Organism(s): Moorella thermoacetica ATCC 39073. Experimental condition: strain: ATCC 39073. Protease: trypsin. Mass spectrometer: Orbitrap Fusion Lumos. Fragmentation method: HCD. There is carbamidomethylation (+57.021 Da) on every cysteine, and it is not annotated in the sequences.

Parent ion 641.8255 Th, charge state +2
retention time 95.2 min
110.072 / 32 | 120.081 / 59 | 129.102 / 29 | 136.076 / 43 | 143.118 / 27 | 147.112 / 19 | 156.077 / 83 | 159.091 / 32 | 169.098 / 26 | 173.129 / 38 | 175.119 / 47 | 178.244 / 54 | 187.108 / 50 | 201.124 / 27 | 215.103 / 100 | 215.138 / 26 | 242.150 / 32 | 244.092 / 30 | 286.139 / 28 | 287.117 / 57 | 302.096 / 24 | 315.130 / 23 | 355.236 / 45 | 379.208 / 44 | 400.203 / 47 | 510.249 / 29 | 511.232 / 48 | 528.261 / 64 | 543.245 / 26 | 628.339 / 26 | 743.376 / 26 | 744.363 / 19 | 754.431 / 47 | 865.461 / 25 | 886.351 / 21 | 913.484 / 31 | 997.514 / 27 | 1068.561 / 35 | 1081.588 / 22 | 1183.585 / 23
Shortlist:
1. VDADQLIQLMH (99%)
Modified residues: none
Chemical formula: C55H91N15O18S
Calculated monoisotopic mass: 1281.6387 Da
Mass error: -1.8 ppm
Matched intensity: 57%
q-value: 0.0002
Residues whose order the peaks leave open: D4-Q5
Annotated peaks: 110.072 = immonium H, 156.077 = y1, 187.108 = a2, 215.103 = b2, 242.150 = QL internal, 244.092 = DQ internal, 286.139 = b3, 287.117 = y2, 302.096 = DAD internal, 315.130 = ADQ internal, 355.236 = QLI internal, 400.203 = y3, 510.249 = y4-H2O, 511.232 = y4-NH3, 528.261 = y4, 754.431 = y6, 865.461 = y7-NH3, 997.514 = y8, 1068.561 = y9, 1183.585 = y10